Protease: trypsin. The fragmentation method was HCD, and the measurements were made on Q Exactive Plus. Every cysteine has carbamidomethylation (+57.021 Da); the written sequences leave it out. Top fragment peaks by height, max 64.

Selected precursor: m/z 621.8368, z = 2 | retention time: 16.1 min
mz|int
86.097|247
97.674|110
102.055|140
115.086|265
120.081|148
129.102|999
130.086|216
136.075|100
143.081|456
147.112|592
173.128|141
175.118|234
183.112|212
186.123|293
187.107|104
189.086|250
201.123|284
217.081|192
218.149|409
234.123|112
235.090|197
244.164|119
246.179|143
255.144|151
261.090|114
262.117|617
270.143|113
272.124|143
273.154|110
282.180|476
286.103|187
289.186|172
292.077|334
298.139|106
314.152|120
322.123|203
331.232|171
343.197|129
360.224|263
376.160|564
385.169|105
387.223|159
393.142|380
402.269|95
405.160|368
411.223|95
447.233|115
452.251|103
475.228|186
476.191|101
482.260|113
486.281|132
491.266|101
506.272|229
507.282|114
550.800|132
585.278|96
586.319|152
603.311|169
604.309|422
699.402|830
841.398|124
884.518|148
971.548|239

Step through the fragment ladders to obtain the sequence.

The precursor ion at m/z 621.8368 carries charge 2+, so its neutral mass is 1241.659 Da.

Reading the y ions from the C-terminus, with water plus a proton (19.018) as the start:
y1 147.112: +128.094 = K
y2 218.149: +71.037 = A
y3 289.186: +71.037 = A
y4 402.269: +113.083 = L/I
y? 699.402: +297.133 = a gap (residues unknown)
y? 884.518: +185.116 = a gap consistent with G + K
y? 971.548: +87.030 = S
How far from the last y ion to MH+? 271.12 = a gap consistent with D + R

b fragments, read from the N-terminus, starting with one proton (1.007):
b2 143.081: +142.074 = perhaps A + A
b3 272.124: +129.043 = E
b? 841.398: +569.274 = a gap (residues unknown)

Together the steps give {142.074}ES{185.116}{297.133}LAAK, with each open stretch written as its mass. Read L as L or I.

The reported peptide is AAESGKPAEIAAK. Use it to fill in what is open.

AA weighs 142.074, for the gap of 142.074.
GK weighs 185.116, for the gap of 185.116.
PAE weighs 297.132, for the gap of 297.133.
Whole peptide: calculated 1241.662 Da, measured 1241.659.

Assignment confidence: 0.99
Assigned peaks: 86.097 imm(L/I); 102.055 imm(E); 115.086 a2; 129.102 y1-H2O; 130.086 y1-NH3; 143.081 b2; 147.112 y1; 201.123 y2-NH3; 218.149 y2; 255.144 int(SGK-H2O); 272.124 b3; 273.154 int(SGK); 289.186 y3; 298.139 int(PAE); 402.269 y4; 411.223 int(PAEI); 482.260 int(PAEIA); 486.281 y10 2+; 550.800 y11 2+; 586.319 y12 2+; 699.402 y7; 841.398 b9; 884.518 y9; 971.548 y10